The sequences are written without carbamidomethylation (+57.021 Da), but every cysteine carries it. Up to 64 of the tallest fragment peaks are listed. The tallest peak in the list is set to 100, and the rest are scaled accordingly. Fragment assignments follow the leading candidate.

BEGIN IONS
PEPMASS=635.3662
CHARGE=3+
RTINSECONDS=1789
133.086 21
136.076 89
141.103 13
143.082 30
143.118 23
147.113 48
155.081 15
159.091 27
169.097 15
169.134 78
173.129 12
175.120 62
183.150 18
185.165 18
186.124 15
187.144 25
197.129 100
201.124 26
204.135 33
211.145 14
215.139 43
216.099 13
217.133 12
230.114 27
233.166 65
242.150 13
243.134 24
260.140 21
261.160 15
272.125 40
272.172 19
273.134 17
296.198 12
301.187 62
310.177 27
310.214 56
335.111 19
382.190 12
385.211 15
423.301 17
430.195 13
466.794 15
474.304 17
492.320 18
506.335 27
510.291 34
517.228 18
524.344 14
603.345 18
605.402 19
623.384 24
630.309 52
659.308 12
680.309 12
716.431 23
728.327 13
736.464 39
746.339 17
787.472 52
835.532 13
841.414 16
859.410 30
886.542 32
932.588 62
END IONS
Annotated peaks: y1 (147.113); y2 (310.177); y4 (510.291); y5 (623.384); y6 (736.464); y7 (835.532); y8 (932.588); y8 2+ (466.794); b2 (230.114); b6 (659.308); b7 (746.339); b8 (859.410); b7-H2O (728.327); b8-H2O (841.414); int. IPV (310.214); int. IIPV (423.301); int. KEGD (430.195); int. PVIIT (524.344); imm. Y (136.076)
Plausible peptides: {"TQKEGDSIIPVIITVYK": 0.99}
Molecular formula: C87H146N20O27; Calculated mass: 1903.0666 Da; Mass error: +5.3 ppm; Share of listed intensity explained: 31%; Bond coverage: 11 of 16; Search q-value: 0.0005; Taxon: Nitrospira moscoviensis; Neutral mass: 1903.077 Da

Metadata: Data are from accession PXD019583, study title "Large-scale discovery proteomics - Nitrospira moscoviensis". Derived from Nitrospira moscoviensis. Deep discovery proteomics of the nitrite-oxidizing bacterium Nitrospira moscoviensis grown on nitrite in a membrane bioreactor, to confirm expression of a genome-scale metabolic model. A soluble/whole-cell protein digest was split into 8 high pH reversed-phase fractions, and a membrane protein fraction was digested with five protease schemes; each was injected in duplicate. Conditions of this sample: strain: M-1; genome: NZ_CP011801.1; material: cells; medium: NOB mineral salts medium with nitrite; setting: membrane bioreactor, steady state; extract: membrane protein fraction (DDM solubilised). The proteins were cleaved with trypsin. MS/MS acquired on Q Exactive.